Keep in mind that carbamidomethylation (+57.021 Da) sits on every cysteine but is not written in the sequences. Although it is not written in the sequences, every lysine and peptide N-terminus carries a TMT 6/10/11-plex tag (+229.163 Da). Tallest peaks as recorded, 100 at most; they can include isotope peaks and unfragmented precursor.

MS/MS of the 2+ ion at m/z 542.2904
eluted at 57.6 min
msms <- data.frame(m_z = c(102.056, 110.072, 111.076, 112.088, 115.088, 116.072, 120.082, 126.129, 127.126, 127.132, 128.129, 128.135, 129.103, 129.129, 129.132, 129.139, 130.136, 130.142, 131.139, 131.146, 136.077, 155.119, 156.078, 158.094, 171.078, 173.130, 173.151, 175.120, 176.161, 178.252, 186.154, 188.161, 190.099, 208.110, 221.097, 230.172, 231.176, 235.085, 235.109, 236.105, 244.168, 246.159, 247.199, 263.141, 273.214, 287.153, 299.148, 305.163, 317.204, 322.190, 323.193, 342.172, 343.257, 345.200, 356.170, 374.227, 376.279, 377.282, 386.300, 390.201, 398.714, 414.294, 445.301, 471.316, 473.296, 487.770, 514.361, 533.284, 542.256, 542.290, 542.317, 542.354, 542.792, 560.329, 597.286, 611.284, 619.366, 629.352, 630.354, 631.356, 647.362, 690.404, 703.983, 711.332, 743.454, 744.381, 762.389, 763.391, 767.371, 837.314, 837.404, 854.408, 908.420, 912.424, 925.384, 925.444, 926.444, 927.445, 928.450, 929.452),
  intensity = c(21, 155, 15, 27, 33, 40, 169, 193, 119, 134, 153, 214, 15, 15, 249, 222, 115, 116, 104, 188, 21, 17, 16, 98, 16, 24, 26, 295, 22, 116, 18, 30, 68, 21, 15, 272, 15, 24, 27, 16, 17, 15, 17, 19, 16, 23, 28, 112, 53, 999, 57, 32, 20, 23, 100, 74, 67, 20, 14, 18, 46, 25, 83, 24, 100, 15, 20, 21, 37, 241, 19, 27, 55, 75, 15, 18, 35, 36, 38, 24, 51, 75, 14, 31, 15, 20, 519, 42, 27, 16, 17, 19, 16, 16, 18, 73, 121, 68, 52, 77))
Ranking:
- SGVSSDFR (0.99)
Molecular formula: C43[13C]4H75N12[15N]O16; Calculated monoisotopic mass: 1082.5559 Da; Share of listed intensity explained: 72%; Cleavages seen: 7 of 7; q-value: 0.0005; Source protein: Acetate kinase (ackA, B8FRT2); Position in protein: 278-285; Order not shown by the fragments: none
Fragment assignments: y2 at 322.19 | b6 at 762.39 | y1 at 175.12 | intact tag at 230.17 | reporter at 129.13 | precursor(2+) at 542.29 | reporter at 129.14 | reporter at 128.14 | reporter at 126.13 | reporter at 131.15 | immonium F at 120.08 | reporter at 128.13 | reporter at 127.13 | reporter at 127.13 | reporter at 130.14 | reporter at 130.14 | y2-NH3 at 305.16 | reporter at 131.14 | b3 at 473.30 | y1-NH3 at 158.09 | a3 at 445.30 | b4 at 560.33 | b2 at 374.23 | y2 iso1 at 323.19 | precursor(2+) iso1 at 542.79 | b1 at 317.20 | b5 at 647.36 | b6 iso1 at 763.39 | b5-H2O at 629.35 | a5 at 619.37 | immonium R-NH3 at 112.09 | y7 at 767.37 | precursor-H2O(2+) at 533.28 | b6-H2O at 744.38 | y5 at 611.28 | intact tag iso1 at 231.18 | reporter at 129.13

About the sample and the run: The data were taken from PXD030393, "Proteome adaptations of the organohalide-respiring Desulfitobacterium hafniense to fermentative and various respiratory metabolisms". The sample analysed here came from Desulfitobacterium hafniense DCB-2. The sample: strain: DCB-2; material: cells; extract: OFF-Gel peptide fraction; fraction: 04. enzyme=trypsin. Spectra from Orbitrap Fusion Lumos, fragmentation method HCD.